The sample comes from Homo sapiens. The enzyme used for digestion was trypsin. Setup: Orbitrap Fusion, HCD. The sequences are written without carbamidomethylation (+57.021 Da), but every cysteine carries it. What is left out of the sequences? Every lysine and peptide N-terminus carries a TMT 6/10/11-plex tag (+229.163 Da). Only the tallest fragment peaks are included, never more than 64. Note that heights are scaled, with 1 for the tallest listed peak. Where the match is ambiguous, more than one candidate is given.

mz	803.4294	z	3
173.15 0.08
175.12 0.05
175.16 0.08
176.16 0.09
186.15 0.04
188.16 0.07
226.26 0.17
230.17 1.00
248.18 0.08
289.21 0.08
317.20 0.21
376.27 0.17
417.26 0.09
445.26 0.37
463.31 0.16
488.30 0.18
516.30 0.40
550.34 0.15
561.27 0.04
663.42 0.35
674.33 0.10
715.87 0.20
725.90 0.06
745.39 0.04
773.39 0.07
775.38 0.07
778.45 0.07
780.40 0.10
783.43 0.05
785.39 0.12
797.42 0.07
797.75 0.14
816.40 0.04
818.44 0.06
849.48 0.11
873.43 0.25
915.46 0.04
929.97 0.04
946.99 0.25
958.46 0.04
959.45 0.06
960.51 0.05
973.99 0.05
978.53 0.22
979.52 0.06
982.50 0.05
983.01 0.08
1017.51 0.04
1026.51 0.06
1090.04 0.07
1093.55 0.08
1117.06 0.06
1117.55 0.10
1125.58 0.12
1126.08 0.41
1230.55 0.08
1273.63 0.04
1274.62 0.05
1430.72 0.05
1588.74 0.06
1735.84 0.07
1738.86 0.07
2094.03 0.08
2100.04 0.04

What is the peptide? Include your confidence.
SQAPCANKDEADLSSK
Reliability: 99%

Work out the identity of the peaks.
230.17 (intact tag), 516.30 (b_3), 445.26 (b_2), 663.42 (y_4), 946.99 (y_13(2+)), 873.43 (b_12(2+)), 978.53 (y_7), 317.20 (b_1), 715.87 (b_9(2+)), 488.30 (a_3), 376.27 (y_1), 463.31 (y_2), 550.34 (y_3), 797.75 (precursor-17(3+)), 849.48 (y_6), 780.40 (b_10(2+)), 417.26 (a_2), 1093.55 (y_8), 983.01 (y_14(2+) 13C), 289.21 (a_1), 778.45 (y_5), 797.42 (precursor-18(3+)), 773.39 (b_5), 818.44 (y_11(2+)), 725.90 (y_9(2+)), 982.50 (y_14(2+)), 973.99 (y_14-17(2+)), 960.51 (y_7-18), 1430.72 (b_9), 929.97 (b_13(2+)), 915.46 (internal PCANKD), 958.46 (b_7)

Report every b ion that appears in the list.
b1, b2, b3, b5, b7, b9, b10, b12 and b13.

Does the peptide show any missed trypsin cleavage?
Missed sites: 1, after K8.